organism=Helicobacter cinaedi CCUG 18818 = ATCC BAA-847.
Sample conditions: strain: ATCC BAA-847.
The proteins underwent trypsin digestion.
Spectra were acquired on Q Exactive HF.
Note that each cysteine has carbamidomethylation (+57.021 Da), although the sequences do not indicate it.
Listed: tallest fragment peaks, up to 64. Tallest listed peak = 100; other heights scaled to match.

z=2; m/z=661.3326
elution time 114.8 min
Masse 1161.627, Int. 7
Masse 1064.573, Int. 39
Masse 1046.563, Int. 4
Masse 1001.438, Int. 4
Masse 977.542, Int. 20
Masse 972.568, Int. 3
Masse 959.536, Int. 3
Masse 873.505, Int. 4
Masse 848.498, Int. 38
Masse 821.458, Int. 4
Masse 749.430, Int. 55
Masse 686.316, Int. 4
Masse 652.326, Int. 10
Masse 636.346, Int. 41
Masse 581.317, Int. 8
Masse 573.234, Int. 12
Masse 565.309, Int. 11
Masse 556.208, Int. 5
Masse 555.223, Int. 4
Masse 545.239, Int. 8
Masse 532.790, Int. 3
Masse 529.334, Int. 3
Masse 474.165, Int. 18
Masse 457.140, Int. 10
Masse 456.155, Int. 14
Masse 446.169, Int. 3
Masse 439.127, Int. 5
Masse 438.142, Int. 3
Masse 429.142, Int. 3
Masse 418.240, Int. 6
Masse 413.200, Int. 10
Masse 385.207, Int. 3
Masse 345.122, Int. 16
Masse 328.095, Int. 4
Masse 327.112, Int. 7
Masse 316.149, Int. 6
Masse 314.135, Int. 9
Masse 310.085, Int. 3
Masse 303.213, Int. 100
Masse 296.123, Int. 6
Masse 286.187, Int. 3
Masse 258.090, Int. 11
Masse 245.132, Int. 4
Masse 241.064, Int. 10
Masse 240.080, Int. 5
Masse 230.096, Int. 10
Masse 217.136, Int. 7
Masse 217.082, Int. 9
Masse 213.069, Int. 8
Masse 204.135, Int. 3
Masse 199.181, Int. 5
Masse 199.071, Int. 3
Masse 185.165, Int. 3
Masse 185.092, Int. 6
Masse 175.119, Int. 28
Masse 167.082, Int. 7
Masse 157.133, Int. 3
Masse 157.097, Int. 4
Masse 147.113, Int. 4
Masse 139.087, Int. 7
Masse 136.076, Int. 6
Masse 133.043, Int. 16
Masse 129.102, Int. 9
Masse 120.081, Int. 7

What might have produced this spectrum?
CPSEVIAFDKR (0.99)

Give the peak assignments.
m/z 120.08: immonium F
m/z 133.04: a1
m/z 157.10: internal PS-28
m/z 167.08: internal PS-18
m/z 175.12: y1
m/z 185.09: internal PS
m/z 199.07: internal SE-18
m/z 217.08: internal SE
m/z 230.10: a2
m/z 240.08: b2-18
m/z 258.09: b2
m/z 286.19: y2-17
m/z 296.12: internal PSE-18
m/z 303.21: y2
m/z 314.14: internal PSE
m/z 316.15: internal SEV
m/z 327.11: b3-18
m/z 345.12: b3
m/z 413.20: internal PSEV
m/z 418.24: y3
m/z 446.17: a4
m/z 456.16: b4-18
m/z 474.17: b4
m/z 532.79: y9(2+)
m/z 545.24: a5
m/z 555.22: b5-18
m/z 565.31: y4
m/z 573.23: b5
m/z 581.32: y10(2+)
m/z 636.35: y5
m/z 652.33: precursor-18(2+)
m/z 686.32: b6
m/z 749.43: y6
m/z 848.50: y7
m/z 959.54: y8-18
m/z 977.54: y8
m/z 1001.44: b9-18
m/z 1046.56: y9-18
m/z 1064.57: y9
m/z 1161.63: y10

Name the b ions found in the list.
b2, b3, b4, b5 and b6.

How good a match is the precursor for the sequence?
theoretical_mz=661.3321; error=+0.8 ppm.

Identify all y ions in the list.
y1, y2, y3, y4, y5, y6, y7, y8, y9 and y10.

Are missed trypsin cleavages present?
n = 1; after K10.